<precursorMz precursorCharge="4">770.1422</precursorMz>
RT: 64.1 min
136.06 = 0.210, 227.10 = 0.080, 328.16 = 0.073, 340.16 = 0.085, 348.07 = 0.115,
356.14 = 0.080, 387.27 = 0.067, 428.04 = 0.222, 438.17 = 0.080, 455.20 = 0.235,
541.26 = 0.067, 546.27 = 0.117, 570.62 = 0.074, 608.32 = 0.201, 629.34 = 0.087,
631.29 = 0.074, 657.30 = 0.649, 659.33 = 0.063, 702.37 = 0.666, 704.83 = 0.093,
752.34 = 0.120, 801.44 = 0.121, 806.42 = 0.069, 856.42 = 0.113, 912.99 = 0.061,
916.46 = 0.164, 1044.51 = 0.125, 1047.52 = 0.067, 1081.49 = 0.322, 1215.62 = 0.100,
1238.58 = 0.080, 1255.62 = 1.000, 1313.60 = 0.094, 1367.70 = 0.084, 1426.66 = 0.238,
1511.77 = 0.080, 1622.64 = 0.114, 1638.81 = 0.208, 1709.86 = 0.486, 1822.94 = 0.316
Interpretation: AQQGEHHHGVPTFLVALPNQDVPEEVTK - 0.90
Chemical formula: C136H209N39O43
Monoisotopic mass: 3076.5366 Da
Share of listed intensity explained: 61%
Cleavages seen: 10 of 27
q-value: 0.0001
Precursor neutral mass: 3076.540 Da
Order not fixed by the main ion series: A1-Q3, G4-V10, P11-F13, L14-V15, P18-N19, P23-K28
Peak annotations: y11 (1255.62) | y6 (702.37) | b16 (1709.86) | b10 (1081.49) | b17 (1822.94) | b13 (1426.66) | b15 (1638.81) | b17^3 (608.32) | y8 (916.46) | y9 (1044.51) | y7 (801.44) | b13-H2O^2 (704.83) | int. PNQ (340.16) | y11-NH3 (1238.58) | int. PE (227.10) | b16^3 (570.62) | b12-H2O^2 (631.29) | b3 (328.16) | b10^2 (541.26)

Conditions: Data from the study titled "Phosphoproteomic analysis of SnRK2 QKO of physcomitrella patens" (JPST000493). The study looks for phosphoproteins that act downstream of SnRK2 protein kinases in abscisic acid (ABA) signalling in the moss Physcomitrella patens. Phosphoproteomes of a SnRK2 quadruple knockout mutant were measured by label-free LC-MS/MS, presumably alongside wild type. Conditions of this sample: organism: Physcomitrella patens. Peptides were produced with trypsin as the protease. Instrument = TripleTOF 5600.